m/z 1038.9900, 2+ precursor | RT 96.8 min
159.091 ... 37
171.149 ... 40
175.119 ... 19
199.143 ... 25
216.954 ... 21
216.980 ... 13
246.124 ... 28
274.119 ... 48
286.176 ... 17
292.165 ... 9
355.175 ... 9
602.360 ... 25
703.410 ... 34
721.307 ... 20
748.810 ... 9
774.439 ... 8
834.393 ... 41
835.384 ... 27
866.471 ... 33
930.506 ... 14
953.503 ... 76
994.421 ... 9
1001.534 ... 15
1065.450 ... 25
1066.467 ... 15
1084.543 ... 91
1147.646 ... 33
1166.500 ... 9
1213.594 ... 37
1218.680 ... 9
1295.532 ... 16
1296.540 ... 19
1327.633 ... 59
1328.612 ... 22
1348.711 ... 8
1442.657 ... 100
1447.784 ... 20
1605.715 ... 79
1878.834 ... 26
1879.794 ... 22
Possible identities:
#1 VVSWYDNEMSYTSQLVR (confidence 0.99)
Mods: none
Theoretical neutral mass: 2075.9622 Da
Error: +1.5 ppm
Matched intensity: 66%
Cleavages seen: 12 of 16
Source protein: Glyceraldehyde-3-phosphate dehydrogenase (gapC, Q8DVV3)
Protein positions: 311-327
Taxon: Streptococcus mutans
Observed mass: 2075.965 Da
What each peak is:
159.091: imm. W
171.149: a2
175.119: y1
199.143: b2
246.124: internal SW-CO
274.119: internal SW
286.176: b3
602.360: y5
703.410: y6
866.471: y7
953.503: y8
1084.543: y9
1213.594: y10
1327.633: y11
1442.657: y12
1605.715: y13
1878.834: y15
Further peaks fit a co-eluting peptide: RFDNGMIC[Carbamidomethyl]ATENSAVVEAPIYKEWLAK (3+, m/z 1038.18): b6 721.307, b7 834.393, b8 994.421, y9 1147.646, b10 1166.500, y10 1218.680

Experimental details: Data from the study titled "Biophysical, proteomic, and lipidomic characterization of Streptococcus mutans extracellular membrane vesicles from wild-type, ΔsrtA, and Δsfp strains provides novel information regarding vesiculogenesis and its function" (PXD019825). The sample was taken from Streptococcus mutans serotype C. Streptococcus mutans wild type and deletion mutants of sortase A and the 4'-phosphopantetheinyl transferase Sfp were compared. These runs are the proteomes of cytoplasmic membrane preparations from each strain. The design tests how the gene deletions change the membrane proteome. Sample details: material: cytoplasmic membrane; medium: Terleckyj defined medium; genotype: srtA deletion. Proteins were cut into peptides with trypsin. Acquisition instrument: Q Exactive HF.